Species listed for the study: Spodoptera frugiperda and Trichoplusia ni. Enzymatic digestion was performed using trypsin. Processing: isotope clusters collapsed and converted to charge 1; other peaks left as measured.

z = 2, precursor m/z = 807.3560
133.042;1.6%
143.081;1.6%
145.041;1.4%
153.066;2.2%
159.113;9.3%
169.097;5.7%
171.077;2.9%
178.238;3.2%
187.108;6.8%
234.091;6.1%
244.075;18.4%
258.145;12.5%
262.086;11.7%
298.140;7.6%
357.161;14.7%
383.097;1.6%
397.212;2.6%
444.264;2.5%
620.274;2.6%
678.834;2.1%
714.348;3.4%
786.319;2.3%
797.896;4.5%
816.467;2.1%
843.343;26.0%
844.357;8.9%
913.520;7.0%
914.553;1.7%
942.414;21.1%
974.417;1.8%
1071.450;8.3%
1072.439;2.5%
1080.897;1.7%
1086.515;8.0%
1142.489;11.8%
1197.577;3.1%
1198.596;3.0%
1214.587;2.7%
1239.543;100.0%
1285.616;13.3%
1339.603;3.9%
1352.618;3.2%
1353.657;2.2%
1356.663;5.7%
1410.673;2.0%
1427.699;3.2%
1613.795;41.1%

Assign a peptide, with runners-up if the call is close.
C[Carbamidomethyl]TLPAEVGSC[Carbamidomethyl]SNYR 0.99

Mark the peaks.
133.042 [a1]; 169.097 [int(PA)]; 234.091 [a2]; 244.075 [b2-H2O]; 262.086 [b2]; 298.140 [int(PAE)]; 357.161 [b3-H2O]; 620.274 [y11^2]; 786.319 [y6]; 843.343 [y7]; 942.414 [y8]; 1071.450 [y9]; 1142.489 [y10]; 1239.543 [y11]; 1352.618 [y12]

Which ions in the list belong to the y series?
y6, y7, y8, y9, y10, y11 and y12.